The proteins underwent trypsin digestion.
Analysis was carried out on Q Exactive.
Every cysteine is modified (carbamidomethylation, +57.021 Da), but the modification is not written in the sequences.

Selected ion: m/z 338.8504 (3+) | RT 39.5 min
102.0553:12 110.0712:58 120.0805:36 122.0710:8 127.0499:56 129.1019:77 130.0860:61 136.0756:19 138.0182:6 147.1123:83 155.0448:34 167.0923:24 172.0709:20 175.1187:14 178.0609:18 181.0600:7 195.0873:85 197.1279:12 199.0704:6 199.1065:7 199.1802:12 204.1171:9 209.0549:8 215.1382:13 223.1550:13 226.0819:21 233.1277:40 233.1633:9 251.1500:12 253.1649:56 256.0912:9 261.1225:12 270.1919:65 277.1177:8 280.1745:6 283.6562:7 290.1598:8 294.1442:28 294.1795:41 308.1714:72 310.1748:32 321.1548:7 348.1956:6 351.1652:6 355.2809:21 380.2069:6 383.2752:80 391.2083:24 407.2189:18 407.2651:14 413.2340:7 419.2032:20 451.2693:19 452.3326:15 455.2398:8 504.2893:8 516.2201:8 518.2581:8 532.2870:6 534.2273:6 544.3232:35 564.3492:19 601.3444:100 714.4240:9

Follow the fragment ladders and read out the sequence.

The neutral mass of the precursor (m/z 338.8504, 3+) is 1013.529 Da.

Series: y; read from: C-terminus; start: water plus a proton (19.018):
y1 147.1123: +128.0945 = K
y2 294.1795: +147.0672 = F
y3 407.2651: +113.0856 = L/I
y4 544.3232: +137.0581 = H
y5 601.3444: +57.0212 = G
y6 714.4240: +113.0796 = L/I
From the final y ion to the full peptide (MH+): 300.11 = tentatively H + Y, or N + W, order unknown

That gives (300.11 Da)LGHLFK; these steps do not settle the rest. L stands for leucine or isoleucine, which have the same mass.

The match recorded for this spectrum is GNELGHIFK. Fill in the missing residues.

Gap 300.11 -> GNE (300.107)
Peptide mass: 1013.529 Da (calculated).

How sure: very high
What each peak is:
m/z 102.0553: immonium E
m/z 110.0712: immonium H
m/z 120.0805: immonium F
m/z 129.1019: y1-H2O
m/z 130.0860: y1-NH3
m/z 147.1123: y1
m/z 155.0448: b2-NH3
m/z 172.0709: b2
m/z 294.1795: y2
m/z 308.1714: internal-LGH
m/z 407.2651: y3
m/z 413.2340: y7-H2O 2+
m/z 455.2398: internal-GHIF
m/z 544.3232: y4
m/z 601.3444: y5
m/z 714.4240: y6